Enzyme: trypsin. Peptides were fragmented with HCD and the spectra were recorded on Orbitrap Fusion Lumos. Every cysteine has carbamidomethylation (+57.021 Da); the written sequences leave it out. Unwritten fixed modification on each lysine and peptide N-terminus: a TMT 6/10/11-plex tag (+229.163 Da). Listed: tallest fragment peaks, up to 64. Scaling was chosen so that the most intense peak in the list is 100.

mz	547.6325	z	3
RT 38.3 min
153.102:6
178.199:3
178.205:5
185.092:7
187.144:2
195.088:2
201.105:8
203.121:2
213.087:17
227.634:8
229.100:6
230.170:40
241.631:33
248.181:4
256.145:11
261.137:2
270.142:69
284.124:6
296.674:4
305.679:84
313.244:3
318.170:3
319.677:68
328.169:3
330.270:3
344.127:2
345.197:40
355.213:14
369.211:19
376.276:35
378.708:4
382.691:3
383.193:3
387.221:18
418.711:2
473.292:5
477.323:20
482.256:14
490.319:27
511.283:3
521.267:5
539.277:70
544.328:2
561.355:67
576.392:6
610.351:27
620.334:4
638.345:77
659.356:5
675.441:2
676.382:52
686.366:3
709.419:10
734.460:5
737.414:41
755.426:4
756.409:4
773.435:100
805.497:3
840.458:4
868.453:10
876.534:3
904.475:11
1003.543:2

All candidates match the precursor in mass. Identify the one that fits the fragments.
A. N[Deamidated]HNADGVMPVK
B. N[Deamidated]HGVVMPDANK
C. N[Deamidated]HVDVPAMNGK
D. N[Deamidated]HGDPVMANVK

N[Deamidated]HGVVMPDANK, choice B.

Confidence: 99%
Matched peaks: 185.092 internal-PD-CO; 195.088 internal-HG; 201.105 internal-MP-CO; 213.087 internal-PD; 229.100 internal-MP; 230.170 cleaved tag; 241.631 b2++; 261.137 b3-H2O++; 270.142 b3++; 284.124 internal-PDA; 319.677 b4++; 328.169 internal-VMP; 344.127 internal-MPD; 345.197 b1+; 369.211 b5++; 376.276 y1+; 378.708 y5-NH3++; 387.221 y5++; 473.292 y2-NH3+; 482.256 b2+; 490.319 y2+; 511.283 a3+; 521.267 b3-H2O+; 539.277 b3+; 544.328 y3-NH3+; 561.355 y3+; 610.351 a4+; 620.334 b4-H2O+; 638.345 b4+; 659.356 y4-NH3+; 676.382 y4+; 709.419 a5+; 737.414 b5+; 755.426 y5-H2O+; 756.409 y5-NH3+; 773.435 y5+; 840.458 a6+; 868.453 b6+; 904.475 y6+; 1003.543 y7+